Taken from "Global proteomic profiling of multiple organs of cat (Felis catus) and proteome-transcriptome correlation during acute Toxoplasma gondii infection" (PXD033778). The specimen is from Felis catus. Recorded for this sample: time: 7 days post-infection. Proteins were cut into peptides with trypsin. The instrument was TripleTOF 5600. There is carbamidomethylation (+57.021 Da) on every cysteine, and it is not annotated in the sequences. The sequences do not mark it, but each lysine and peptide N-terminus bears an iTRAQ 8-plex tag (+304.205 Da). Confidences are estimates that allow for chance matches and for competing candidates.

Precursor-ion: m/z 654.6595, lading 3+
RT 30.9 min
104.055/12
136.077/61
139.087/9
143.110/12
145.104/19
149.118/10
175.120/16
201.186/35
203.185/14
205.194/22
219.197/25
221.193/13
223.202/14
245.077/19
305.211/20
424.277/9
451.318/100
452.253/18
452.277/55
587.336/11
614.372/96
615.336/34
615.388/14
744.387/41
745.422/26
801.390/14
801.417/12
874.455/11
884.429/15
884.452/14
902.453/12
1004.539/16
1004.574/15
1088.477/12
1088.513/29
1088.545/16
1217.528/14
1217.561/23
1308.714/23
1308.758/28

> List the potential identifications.
- FYEGTADEMYK 99%

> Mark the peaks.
{"imm M": 104.06, "imm Y": 136.08, "int(DE)": 245.08, "intact tag": 305.21, "y_1": 451.32, "b_1": 452.28, "y_2": 614.37, "b_2": 615.34, "b_3": 744.39, "y_3": 745.42, "b_4": 801.42, "y_4": 874.46, "b_5-H2O": 884.45, "b_5": 902.45, "b_7": 1088.51, "b_8": 1217.56}

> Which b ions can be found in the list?
b1, b2, b3, b4, b5, b7 and b8.

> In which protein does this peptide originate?
Hydroxyacylglutathione hydrolase, mitochondrial (IGFALS, A0ABI7WDT4), residues 193 to 203.

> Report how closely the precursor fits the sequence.
With a calculated m/z of 654.6640, the error comes to -6.9 ppm.

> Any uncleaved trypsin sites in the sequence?
There are none.